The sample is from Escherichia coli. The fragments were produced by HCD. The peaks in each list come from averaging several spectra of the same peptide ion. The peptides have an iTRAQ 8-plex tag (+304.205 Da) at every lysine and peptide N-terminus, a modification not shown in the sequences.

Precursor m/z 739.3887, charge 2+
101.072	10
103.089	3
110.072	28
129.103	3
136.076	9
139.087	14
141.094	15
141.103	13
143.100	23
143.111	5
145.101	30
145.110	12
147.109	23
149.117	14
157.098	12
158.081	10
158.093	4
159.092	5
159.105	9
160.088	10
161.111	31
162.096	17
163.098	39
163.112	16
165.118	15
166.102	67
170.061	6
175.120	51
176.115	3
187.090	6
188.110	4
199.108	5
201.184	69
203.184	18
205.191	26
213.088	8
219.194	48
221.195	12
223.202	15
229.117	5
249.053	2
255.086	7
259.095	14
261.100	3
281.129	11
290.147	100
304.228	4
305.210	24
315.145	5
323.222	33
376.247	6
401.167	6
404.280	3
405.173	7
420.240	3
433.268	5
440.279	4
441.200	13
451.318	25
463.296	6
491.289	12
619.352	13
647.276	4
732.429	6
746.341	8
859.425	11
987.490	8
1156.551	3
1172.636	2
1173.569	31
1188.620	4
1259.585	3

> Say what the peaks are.
290.147 y2
175.120 y1
305.210 intact tag
619.352 b2
491.289 b1
859.425 y7
101.072 immonium Q
987.490 y8
746.341 y6
405.173 y3
463.296 a1
732.429 b3
159.092 immonium W
158.093 y1-NH3
647.276 y5
1188.620 b7

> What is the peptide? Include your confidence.
* WQIVNQN(deam)DR, probability 0.99

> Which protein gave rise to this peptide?
Aldose 1-epimerase (galM, P0A9C3), residues 115 to 123.

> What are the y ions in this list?
y1, y2, y3, y5, y6, y7 and y8.